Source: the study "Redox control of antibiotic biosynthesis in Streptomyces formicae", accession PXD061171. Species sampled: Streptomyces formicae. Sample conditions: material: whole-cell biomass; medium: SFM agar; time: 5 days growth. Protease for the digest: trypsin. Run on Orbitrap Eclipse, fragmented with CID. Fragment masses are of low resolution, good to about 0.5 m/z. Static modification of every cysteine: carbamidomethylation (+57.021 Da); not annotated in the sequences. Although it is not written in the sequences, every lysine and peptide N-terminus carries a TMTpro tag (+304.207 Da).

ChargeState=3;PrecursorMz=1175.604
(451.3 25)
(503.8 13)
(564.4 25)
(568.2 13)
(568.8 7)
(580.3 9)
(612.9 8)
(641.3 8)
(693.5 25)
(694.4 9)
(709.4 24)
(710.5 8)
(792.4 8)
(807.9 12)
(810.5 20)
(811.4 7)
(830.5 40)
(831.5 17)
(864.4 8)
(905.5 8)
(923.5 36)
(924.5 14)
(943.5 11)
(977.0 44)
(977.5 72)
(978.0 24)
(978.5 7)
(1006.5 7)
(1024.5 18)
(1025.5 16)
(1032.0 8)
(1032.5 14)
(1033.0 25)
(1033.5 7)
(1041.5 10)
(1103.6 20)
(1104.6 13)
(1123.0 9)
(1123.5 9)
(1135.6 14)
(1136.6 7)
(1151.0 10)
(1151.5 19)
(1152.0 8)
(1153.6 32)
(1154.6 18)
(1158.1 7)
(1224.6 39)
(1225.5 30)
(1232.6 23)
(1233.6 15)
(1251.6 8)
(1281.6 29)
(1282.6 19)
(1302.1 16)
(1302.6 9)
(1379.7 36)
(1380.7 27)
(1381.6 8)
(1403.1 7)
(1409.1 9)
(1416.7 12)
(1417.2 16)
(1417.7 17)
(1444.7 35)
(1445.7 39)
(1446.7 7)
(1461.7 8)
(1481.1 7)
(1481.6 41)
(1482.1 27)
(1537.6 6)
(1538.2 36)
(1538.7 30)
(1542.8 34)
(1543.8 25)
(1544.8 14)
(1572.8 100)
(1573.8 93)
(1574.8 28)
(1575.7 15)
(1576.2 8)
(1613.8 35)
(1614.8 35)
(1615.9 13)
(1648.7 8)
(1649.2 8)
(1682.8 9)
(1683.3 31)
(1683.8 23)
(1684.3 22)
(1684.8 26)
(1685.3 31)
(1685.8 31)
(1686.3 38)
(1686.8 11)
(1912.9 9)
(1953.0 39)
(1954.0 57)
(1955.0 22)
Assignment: AGFETLTEAGYQPEIAYFECLHELK (very high, 99%)
PTMs: only the fixed ones
Chemical formula: C149[13C]14H244N32[15N]4O48S
Intensity explained: 65%
Bonds covered: 20 of 24
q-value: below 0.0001
Species: Streptomyces formicae
Fragment assignments: 451.3 is y1, 564.4 is y2, 580.3 is b3, 612.9 is b9++, 693.5 is y3, 694.4 is y3 M+1, 709.4 is b4, 710.5 is b4 M+1, 792.4 is b5-H2O, 810.5 is b5, 811.4 is b5 M+1, 830.5 is y4, 831.5 is y4 M+1, 905.5 is b6-H2O, 923.5 is b6, 924.5 is b6 M+1, 943.5 is y5, 977.5 is y13++, 1006.5 is b7-H2O, 1024.5 is b7, 1041.5 is y14++, 1103.6 is y6, 1104.6 is y6 M+1, 1123.0 is y15++, 1135.6 is b8-H2O, 1136.6 is b8-H2O M+1, 1151.5 is y16++, 1153.6 is b8, 1154.6 is b8 M+1, 1224.6 is b9, 1225.5 is b9 M+1, 1232.6 is y7, 1233.6 is y7 M+1, 1251.6 is y18++, 1281.6 is b10, 1282.6 is b10 M+1, 1302.1 is y19++, 1379.7 is y8, 1380.7 is y8 M+1, 1409.1 is y21++, 1417.2 is b22++, 1444.7 is b11, 1445.7 is b11 M+1, 1481.6 is b23++, 1538.2 is b24++, 1542.8 is y9, 1543.8 is y9 M+1, 1572.8 is b12, 1573.8 is b12 M+1, 1613.8 is y10, 1614.8 is y10 M+1, 1953.0 is y13, 1954.0 is y13 M+1